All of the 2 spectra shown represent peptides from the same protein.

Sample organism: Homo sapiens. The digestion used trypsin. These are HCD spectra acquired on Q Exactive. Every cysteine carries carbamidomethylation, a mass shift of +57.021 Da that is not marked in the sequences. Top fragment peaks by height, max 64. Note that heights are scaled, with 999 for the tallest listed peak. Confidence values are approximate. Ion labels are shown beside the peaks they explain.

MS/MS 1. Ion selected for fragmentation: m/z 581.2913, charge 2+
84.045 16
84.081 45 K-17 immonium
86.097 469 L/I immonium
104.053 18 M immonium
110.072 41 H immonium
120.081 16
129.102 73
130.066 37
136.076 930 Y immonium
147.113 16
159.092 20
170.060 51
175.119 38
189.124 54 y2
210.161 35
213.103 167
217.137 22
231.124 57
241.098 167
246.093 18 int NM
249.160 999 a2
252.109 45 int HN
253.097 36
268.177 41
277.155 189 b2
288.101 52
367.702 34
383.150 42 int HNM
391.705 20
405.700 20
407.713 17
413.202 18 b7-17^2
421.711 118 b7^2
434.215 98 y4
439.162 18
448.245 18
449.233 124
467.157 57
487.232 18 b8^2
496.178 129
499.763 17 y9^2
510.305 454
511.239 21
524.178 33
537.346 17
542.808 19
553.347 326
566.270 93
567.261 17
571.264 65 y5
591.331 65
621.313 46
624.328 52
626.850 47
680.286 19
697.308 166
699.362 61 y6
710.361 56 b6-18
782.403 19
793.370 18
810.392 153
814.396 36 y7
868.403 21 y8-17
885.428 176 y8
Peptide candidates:
1. YIADKHNMLG (99%)

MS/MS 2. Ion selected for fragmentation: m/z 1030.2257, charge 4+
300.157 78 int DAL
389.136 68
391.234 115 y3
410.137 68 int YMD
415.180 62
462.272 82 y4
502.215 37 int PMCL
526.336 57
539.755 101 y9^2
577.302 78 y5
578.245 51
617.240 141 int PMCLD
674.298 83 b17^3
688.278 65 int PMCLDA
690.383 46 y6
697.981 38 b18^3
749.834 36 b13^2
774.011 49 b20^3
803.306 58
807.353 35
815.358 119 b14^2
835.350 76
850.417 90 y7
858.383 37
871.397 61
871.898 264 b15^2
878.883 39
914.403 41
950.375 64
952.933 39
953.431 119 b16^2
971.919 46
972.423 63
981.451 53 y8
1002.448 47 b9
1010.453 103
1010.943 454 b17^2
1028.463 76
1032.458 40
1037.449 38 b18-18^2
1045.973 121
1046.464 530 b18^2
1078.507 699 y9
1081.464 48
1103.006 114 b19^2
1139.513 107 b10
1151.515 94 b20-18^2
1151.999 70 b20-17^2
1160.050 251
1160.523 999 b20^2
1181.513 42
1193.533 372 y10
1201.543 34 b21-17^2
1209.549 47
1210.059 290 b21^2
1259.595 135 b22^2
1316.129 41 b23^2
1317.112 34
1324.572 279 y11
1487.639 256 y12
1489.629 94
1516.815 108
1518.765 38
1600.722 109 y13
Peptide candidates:
1. TYLN[Deamidated]GDHVTHPDFMLYDALDVVLYMDPMCLDAFPK (85%)

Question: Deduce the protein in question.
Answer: Glutathione S-transferase class-mu 26 kDa isozyme (P08515, Schistosoma japonicum).

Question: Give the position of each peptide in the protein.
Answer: YIADKHNMLG (74-83), TYLNGDHVTHPDFMLYDALDVVLYMDPMCLDAFPK (141-175).

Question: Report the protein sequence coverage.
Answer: The protein has 218 residues and they cover 45 of them (21%).